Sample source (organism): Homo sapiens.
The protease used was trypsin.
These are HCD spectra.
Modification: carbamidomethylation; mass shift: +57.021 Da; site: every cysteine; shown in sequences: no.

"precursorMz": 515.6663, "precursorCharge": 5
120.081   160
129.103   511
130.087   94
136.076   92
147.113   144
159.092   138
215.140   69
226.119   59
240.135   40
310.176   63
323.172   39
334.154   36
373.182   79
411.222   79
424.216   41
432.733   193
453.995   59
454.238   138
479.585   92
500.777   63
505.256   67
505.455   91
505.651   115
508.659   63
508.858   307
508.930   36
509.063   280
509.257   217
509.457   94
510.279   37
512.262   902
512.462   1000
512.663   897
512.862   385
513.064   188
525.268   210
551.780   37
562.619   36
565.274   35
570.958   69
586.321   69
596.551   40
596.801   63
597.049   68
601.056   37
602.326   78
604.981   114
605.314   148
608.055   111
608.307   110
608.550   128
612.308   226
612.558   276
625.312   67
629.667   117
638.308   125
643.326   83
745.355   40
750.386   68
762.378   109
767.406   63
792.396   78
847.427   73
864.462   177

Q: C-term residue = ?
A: K, lysine.

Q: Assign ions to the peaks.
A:
y1 147.11
y2 310.18
y3 411.22
y4 525.27
y6 767.41
y7 864.46
y7^2 432.73
y12^2 792.40
y14^3 604.98
y15^3 643.33
b6 762.38
b10^2 625.31
b12^3 508.93
b13^3 570.96
y1-H2O 129.10
y1-NH3 130.09
y6-NH3 750.39
y7-NH3 847.43
y7-NH3^2 424.22
b3-NH3 373.18
b6-NH3 745.36
b9-H2O^2 551.78
parent-NH3^5 512.26
immonium F 120.08
immonium Y 136.08
immonium W 159.09
parent-NH3^5 13C 512.46
parent-NH3^5 13C2 512.66
parent-NH3^5 13C3 512.86
y14^3 13C 605.31

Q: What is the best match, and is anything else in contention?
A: KFNKEDTKEEKFWPNKNTYK [very strong, 99%]

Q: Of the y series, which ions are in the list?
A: y1, y2, y3, y4, y6, y7, y12, y14 and y15.